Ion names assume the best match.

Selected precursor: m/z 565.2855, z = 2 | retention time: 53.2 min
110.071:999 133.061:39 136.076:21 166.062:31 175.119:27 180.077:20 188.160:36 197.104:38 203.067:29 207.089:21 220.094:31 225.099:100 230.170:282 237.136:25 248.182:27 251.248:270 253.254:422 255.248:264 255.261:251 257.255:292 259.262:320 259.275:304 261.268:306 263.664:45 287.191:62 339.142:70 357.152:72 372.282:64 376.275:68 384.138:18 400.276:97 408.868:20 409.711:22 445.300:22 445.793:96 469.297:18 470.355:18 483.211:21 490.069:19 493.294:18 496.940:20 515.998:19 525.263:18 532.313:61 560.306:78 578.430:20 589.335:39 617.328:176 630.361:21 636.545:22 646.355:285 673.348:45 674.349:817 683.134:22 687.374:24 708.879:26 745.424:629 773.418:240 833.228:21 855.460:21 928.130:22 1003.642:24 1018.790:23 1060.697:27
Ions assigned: H immonium at 110.071; y1 at 133.061; y2-NH3 at 203.067; y2 at 220.094; intact tag at 230.170; b1 at 287.191; y3-H2O at 339.142; y3 at 357.152; a2 at 372.282; b2 at 400.276; a3 at 532.313; b3 at 560.306; a4 at 589.335; b4 at 617.328; a5 at 646.355; b5 at 674.349; a6 at 745.424; b6 at 773.418
Match: (tmt)-GLC(cam)GGVHSN
Conf.: 99%
Modifications: a TMT 6/10/11-plex tag on the N-terminus and carbamidomethylation on C3 | Elemental formula: C43[13C]4H77N14[15N]O15S | Matched intensity: 54% | Bonds covered: 8 of 8 | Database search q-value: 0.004 | Order not shown by the fragments: none

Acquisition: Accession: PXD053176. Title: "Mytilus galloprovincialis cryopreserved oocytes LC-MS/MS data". Organism: Mytilus galloprovincialis. Conditions of this sample: material: oocytes; multiplexed conditions: seawater control, DMSO 1.5 M, ethylene glycol 1.5 M, each cryoprotectant with flash freezing or monitored slow freezing; fraction: 4. Cleavage enzyme: trypsin. MS/MS acquired on LTQ Orbitrap Elite.